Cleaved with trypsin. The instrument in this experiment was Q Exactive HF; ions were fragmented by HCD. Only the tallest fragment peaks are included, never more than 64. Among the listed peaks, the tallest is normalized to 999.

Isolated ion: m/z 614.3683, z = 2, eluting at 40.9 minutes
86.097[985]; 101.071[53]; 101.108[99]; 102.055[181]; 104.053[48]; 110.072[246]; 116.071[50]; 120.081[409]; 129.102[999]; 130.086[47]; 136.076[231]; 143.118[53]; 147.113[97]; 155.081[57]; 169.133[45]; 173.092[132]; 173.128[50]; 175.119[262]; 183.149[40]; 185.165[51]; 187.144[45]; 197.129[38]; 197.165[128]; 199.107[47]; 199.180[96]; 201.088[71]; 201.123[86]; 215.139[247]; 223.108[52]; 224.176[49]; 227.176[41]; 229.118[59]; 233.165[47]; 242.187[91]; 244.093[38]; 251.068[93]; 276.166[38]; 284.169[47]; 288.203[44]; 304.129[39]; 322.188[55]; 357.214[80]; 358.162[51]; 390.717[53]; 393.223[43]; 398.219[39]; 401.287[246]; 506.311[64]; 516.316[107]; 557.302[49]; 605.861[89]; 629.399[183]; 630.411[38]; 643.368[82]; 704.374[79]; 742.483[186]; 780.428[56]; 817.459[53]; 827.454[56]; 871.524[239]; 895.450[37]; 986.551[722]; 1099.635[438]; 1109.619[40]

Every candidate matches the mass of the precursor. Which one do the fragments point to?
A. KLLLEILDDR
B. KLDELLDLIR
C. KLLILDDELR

B

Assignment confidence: confident, 99%
Assignments: 86.097 is Imm-L/I, 101.108 is a1, 102.055 is Imm-E, 175.119 is y1, 199.180 is internal-LL-CO, 201.123 is internal-LD-CO, 224.176 is b2-H2O, 227.176 is internal-LL, 229.118 is internal-LD, 242.187 is b2, 288.203 is y2, 357.214 is b3, 358.162 is internal-LDE, 401.287 is y3, 516.316 is y4, 605.861 is precursor-NH3 2+, 629.399 is y5, 742.483 is y6, 827.454 is b7, 871.524 is y7, 986.551 is y8, 1099.635 is y9